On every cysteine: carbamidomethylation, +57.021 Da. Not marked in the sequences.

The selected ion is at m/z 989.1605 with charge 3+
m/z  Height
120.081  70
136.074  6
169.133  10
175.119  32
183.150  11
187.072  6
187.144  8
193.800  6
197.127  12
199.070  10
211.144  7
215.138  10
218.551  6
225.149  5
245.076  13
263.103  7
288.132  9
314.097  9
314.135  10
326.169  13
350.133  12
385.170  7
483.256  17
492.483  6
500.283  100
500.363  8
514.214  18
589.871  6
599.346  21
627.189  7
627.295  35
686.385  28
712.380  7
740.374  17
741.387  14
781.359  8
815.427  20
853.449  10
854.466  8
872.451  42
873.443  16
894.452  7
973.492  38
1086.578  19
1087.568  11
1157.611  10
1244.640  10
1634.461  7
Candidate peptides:
1. LPTDAELITAFASFDESALTGESVPVER - 90%
Formula: C131H205N31O47; Calculated monoisotopic mass: 2964.4604 Da; Bonds covered: 13 of 27; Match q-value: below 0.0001; Species: Proteus mirabilis; Stretches of unproven order: L1-P2, T3-E6, I8-E16, P25-E27
Identified fragments:
120.08 Imm-F
169.13 int. VP-CO
175.12 y1
183.15 a2
187.07 int. DA
187.14 int. IT-CO
197.13 int. VP
211.14 b2
215.14 int. IT
245.08 int. DE
263.10 int. FD
314.14 int. PTD
326.17 int. PVE
350.13 int. SFD
385.17 int. PTDA
483.26 y4-NH3
500.28 y4
514.21 int. PTDAE
599.35 y5
627.30 b6
686.39 y6
740.37 b7
815.43 y7
872.45 y8
973.49 y9
1086.58 y10
1157.61 y11
1244.64 y12

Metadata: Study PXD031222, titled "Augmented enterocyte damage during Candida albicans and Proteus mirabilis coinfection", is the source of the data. The study's record names Candida albicans and Proteus mirabilis HI4320. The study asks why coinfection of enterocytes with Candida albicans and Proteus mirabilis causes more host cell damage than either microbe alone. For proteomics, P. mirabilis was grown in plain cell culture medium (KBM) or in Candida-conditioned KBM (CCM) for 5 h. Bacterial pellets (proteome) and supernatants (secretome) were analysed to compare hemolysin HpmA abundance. Conditions of this sample: strain: HI4320; medium: KBM cell culture medium; treatment: none (unconditioned medium); time: 5 h. Cleaved with trypsin. The peptides were measured on Q Exactive HF.